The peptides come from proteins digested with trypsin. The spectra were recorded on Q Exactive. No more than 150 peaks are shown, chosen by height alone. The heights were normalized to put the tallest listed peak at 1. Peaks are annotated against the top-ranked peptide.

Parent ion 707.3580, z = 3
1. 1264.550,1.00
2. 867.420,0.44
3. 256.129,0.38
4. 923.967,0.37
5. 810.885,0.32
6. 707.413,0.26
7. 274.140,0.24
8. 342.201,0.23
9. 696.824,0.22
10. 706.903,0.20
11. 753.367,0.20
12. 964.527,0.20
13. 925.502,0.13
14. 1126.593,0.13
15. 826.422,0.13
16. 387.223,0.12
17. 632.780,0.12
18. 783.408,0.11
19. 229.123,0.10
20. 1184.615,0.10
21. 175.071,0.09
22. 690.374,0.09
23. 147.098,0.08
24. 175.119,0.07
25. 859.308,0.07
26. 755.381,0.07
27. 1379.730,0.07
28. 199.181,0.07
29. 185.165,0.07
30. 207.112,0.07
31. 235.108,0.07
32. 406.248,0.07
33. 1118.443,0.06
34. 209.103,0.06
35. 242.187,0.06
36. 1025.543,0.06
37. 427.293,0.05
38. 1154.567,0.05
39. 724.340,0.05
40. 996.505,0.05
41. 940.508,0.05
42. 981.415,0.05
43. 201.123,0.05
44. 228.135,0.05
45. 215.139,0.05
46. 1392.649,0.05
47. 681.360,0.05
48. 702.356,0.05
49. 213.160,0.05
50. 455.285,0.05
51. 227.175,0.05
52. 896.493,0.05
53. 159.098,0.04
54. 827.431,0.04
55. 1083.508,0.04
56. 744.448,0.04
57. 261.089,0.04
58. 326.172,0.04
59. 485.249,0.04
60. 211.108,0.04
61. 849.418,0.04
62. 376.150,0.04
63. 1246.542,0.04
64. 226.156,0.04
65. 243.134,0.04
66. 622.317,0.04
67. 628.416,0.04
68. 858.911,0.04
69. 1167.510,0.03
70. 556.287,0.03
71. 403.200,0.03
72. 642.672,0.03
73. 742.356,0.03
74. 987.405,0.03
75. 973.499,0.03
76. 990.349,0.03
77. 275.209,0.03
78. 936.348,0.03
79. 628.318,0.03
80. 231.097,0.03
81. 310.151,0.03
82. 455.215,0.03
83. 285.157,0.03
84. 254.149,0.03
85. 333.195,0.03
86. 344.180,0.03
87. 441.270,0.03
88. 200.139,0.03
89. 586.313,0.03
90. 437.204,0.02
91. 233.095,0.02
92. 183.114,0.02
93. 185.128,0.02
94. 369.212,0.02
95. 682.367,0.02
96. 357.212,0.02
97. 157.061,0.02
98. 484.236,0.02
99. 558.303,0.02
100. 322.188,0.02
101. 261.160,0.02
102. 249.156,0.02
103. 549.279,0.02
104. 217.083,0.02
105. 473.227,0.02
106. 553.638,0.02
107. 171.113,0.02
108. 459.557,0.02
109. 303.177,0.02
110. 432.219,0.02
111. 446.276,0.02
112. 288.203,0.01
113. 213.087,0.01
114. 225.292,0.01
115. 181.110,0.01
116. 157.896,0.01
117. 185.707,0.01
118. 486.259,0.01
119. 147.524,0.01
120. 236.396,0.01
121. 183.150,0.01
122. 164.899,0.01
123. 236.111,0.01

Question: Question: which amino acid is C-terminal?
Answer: It is lysine (K).

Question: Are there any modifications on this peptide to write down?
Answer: No modifications to list.

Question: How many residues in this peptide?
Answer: Residue count: 18.

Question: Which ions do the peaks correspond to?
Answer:
b2-H2O: 157.061
b2: 175.071
internal-VL-CO: 185.165
internal-LI-CO: 199.181
internal-ET-H2O: 213.087
internal-VL: 213.160
internal-TD: 217.083
internal-KP: 226.156
internal-LI: 227.175
internal-ET: 231.097
internal-IK: 242.187
b3-H2O: 256.129
b3: 274.140
y2: 275.209
internal-LID: 342.201
internal-DIK: 357.212
b4-H2O: 369.212
b4: 387.223
y3: 406.248
internal-VLID: 441.270
internal-LIDI: 455.285
y5: 622.317
y10^2: 632.780
y11^2: 696.824
y12^2: 753.367
y13^2: 810.885
y14-NH3^2: 858.911
y14^2: 867.420
y15^2: 923.967
y16^2: 973.499
y8: 981.415
y9: 1167.510
y10-H2O: 1246.542
y10: 1264.550
y11: 1392.649

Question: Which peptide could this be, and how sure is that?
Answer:
* SSVLIDIKPWDDETDMKK (prob. 95%)

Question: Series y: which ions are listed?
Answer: y2, y3, y5, y8, y9, y10, y11, y12, y13, y14, y15 and y16.

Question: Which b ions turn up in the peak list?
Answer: b2, b3 and b4.

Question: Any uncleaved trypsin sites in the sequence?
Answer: Yes: after K17 (1 in all).